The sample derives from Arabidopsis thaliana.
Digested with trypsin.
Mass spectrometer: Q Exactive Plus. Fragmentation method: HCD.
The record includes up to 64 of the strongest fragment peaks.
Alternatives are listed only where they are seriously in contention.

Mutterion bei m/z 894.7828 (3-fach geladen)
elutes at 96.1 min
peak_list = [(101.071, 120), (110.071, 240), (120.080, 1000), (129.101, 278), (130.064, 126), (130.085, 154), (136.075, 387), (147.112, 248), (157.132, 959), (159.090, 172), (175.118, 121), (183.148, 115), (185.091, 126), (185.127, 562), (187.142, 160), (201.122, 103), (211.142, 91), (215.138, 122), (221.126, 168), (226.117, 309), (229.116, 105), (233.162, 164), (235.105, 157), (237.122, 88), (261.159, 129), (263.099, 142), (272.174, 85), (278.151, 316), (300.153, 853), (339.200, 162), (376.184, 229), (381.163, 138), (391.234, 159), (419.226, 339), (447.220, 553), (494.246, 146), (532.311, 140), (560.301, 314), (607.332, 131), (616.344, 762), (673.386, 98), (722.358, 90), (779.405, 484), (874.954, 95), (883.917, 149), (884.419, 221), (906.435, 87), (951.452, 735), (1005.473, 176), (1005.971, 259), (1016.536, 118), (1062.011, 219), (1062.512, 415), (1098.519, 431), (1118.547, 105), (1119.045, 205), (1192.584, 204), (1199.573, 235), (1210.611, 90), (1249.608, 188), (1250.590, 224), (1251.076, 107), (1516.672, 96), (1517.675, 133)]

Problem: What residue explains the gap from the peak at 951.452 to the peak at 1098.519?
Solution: Peak-to-peak difference 147.067; matches phenylalanine (F), residue mass 147.068.

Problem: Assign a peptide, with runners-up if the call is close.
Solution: ALDFILGWHLDTTTFGDYPQIMK
Est. probability: 0.99

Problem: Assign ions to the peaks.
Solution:
147.11,y(1)
278.15,y(2)
391.23,y(3)
616.34,y(5)
779.41,y(6)
951.45,y(8)
1098.52,y(9)
1199.57,y(10)
883.92,y(15)++
1005.47,y(17)++
1062.01,y(18)++
1118.55,y(19)++
185.13,b(2)
300.15,b(3)
447.22,b(4)
560.30,b(5)
673.39,b(6)
129.10,y(1)-H2O
130.09,y(1)-NH3
157.13,a(2)
419.23,a(4)
532.31,a(5)
201.12,int LD-CO
226.12,int PQ
229.12,int LD
233.16,int FI-CO
235.11,int DF-CO
261.16,int FI
263.10,int DF
339.20,int PQI
376.18,int LDF
381.16,int GWH
494.25,int LGWH
101.07,imm Q
110.07,imm H
120.08,imm F
136.08,imm Y
159.09,imm W
884.42,y(15)++ iso1
1005.97,y(17)++ iso1
1062.51,y(18)++ iso1
1119.05,y(19)++ iso1

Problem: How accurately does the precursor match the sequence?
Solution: Referenced to the computed m/z of 894.7806, the error is +2.5 ppm.